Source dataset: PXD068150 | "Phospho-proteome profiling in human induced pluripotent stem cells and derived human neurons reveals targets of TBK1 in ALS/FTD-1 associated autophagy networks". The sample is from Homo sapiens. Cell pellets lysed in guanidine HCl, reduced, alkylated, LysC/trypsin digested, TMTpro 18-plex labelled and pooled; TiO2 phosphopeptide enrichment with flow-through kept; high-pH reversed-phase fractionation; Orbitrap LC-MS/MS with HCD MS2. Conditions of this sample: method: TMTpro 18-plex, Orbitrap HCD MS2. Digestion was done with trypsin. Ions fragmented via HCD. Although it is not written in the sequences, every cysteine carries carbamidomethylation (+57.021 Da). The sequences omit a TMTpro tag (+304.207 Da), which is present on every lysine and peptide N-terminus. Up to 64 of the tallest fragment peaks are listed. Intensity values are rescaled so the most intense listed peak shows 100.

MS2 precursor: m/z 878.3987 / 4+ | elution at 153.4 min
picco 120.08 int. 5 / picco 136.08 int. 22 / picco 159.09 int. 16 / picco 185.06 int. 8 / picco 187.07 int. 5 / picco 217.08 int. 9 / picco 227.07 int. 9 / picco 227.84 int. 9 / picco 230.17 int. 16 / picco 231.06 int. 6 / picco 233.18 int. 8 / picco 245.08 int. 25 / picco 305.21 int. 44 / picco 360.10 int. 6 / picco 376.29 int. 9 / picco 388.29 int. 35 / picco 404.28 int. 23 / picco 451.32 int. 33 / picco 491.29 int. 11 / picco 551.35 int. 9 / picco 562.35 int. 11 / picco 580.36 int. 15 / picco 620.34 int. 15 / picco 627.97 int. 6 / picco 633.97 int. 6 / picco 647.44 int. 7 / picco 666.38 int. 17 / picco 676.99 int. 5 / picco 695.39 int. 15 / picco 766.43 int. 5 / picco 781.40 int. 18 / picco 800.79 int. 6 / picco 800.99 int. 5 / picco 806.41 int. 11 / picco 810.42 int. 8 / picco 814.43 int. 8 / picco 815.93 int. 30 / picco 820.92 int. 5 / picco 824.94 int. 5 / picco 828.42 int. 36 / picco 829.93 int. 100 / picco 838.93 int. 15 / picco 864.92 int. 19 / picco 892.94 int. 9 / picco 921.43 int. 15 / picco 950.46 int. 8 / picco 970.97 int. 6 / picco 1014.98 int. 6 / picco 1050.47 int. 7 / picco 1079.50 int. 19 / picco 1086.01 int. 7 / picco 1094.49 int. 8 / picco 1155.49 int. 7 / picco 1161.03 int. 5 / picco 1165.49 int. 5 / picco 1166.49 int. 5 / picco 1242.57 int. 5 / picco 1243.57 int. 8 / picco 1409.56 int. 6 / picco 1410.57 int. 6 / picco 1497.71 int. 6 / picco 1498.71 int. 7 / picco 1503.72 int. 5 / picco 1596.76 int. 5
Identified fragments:
  451.32 y1
  580.36 y2
  695.39 y3
  810.42 y4
  1155.49 y7
  491.29 b1
  620.34 b2
  806.41 b4
  921.43 b5
  1050.47 b6
  1165.49 b7
  1409.56 b9
  970.97 b11²⁺
  562.35 y2-H2O
  360.10 int. DED
  159.09 imm. W
  305.21 intact tag
  1166.49 b7+i
  1410.57 b9+i
Top hit: WEGEDEDEDVKDNWDDDDDEK
Confidence in the match: 99%
PTMs: only the fixed ones
Formula: C130[13C]21H219N29[15N]6O60
Theoretical neutral mass: 3509.5688 Da
Mass error: -0.9 ppm
Intensity explained: 29%
Bonds covered: 13 of 20
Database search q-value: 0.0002
Source protein: Eukaryotic translation initiation factor 3 subunit J (EIF3J, O75822)
Position in protein: 39-59
Taxon: Homo sapiens
Observed mass: 3509.566 Da
Order not shown by the fragments: G3-E4, E8-D9, V10-K11, D12-W14